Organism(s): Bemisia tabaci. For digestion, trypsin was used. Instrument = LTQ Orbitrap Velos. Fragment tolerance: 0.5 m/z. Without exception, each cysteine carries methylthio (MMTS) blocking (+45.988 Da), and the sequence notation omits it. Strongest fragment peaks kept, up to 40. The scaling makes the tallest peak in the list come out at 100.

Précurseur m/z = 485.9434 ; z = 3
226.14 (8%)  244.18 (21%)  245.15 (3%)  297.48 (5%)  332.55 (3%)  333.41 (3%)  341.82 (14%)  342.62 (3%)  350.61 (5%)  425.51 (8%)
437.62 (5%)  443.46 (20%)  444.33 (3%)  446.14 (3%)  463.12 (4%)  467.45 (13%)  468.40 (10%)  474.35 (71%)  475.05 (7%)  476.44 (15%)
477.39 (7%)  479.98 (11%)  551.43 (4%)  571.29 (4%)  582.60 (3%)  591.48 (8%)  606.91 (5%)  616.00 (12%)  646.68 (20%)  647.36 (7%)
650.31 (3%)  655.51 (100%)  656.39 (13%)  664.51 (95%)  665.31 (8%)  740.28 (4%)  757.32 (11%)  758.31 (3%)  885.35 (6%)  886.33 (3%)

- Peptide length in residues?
  13 amino acid residues.

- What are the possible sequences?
  KPETATEQKPAKK
Certainty: 99%

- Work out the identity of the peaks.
  - 226.14: b2
- 479.98: precursor-H2O³⁺
- 551.43: y10²⁺
- 571.29: y5
- 591.48: b11²⁺
- 616.00: y11²⁺
- 646.68: b12-H2O²⁺ or b12-NH3²⁺
- 655.51: b12²⁺
- 664.51: y12²⁺
- 757.32: b7
- 758.31: b7 M+1
- 885.35: b8
- 886.33: b8 M+1